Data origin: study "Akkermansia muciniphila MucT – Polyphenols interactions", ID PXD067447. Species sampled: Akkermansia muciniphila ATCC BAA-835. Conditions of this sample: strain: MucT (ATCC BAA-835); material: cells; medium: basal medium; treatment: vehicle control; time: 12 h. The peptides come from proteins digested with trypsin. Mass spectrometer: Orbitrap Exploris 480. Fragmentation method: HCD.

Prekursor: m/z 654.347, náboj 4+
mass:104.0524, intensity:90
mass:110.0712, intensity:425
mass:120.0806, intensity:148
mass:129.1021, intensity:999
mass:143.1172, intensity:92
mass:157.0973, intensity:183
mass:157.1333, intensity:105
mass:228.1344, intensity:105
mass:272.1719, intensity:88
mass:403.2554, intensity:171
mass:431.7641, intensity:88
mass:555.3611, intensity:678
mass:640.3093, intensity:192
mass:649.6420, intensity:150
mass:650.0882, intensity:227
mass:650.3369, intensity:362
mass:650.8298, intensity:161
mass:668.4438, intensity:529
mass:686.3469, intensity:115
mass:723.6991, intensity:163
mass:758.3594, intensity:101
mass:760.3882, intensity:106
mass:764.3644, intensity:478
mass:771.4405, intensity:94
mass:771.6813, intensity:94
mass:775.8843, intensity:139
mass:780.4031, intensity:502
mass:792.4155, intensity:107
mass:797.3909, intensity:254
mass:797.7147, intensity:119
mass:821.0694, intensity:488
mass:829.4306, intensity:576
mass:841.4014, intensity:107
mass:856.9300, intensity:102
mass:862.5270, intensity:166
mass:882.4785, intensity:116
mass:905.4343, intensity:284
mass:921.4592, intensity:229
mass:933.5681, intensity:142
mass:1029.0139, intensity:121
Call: KFGIGEQEREAASFMAGHLGLIPR (probable)
Explained intensity: 55%
Bond coverage: 10 of 23
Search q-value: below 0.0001
Species: Akkermansia muciniphila
Precursor neutral mass: 2613.359 Da
Order taken from the database: G3-I4, G5-F14, G20-I22, P23-R24
Ion assignments: y5 (555.3611); y23^3 (829.4306); y6 (668.4438); y22^3 (780.4031); H immonium (110.0712); prec-17^4 iso1 (650.3369); b17^2 (905.4343); prec-17^4 (650.0882); y7^2 (403.2554); y8 (862.5270); y20^3 (723.6991); b18^3 (649.6420); F immonium (120.0806); y9 (933.5681); b14^2 (775.8843); b15^2 (841.4014); int(GIG) (228.1344); M immonium (104.0524); y8^2 (431.7641); y2 (272.1719)